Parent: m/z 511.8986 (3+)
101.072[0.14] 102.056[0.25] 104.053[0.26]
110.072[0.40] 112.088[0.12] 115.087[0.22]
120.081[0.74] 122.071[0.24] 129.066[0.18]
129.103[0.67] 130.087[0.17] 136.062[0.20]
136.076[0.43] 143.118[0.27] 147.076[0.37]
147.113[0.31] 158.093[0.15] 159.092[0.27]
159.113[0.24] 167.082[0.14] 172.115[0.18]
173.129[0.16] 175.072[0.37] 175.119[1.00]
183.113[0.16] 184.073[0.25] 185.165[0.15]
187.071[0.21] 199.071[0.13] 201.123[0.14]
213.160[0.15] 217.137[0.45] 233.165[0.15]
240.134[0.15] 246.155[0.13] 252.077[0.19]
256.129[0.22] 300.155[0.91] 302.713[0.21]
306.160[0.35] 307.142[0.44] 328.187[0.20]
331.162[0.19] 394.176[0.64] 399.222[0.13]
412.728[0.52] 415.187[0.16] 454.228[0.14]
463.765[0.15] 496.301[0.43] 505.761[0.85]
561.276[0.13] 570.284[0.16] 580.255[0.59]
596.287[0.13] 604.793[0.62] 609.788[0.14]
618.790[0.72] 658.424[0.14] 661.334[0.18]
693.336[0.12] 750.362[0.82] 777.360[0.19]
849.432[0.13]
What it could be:
- GGLS(ph)EGEGRDHIAR (prob. 99%)
Modifications: phosphorylation on S4
Molecular formula: C58H97N22O25P
Cleavages seen: 6 of 13
Protein match: Phospholipase D1 (NCU03955, Q7RZB3)
Position in protein: 288-301
Species: Neurospora crassa
Residues the ladder does not order: G1-S4, G6-E7, G8-D10, H11-I12
Peak identities:
175.119 → y1
246.155 → y2
496.301 → y4
412.728 → y7++
505.761 → y9++
570.284 → y10++
158.093 → y1-NH3
561.276 → y10-H2O++
604.793 → y11-H3PO4++
661.334 → y12-H3PO4++
102.056 → E immonium
110.072 → H immonium
112.088 → R-NH3 immonium

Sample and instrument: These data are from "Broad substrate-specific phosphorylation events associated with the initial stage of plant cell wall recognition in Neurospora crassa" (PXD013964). Sample organism: Neurospora crassa. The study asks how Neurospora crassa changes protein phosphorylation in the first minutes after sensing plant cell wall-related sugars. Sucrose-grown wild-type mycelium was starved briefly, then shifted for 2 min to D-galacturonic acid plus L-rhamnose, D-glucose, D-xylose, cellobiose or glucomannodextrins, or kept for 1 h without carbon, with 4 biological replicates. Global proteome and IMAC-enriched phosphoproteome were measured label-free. Experimental condition: strain: FGSC 2489; genotype: wild type; medium: Vogel's salts, pre-grown on 2% sucrose; treatment: glucomannodextrins; dose: 2 mM; time: 2 minute; extract: IMAC phosphopeptide enrichment. Peptides were generated by digestion with trypsin. Which instrument? Q Exactive.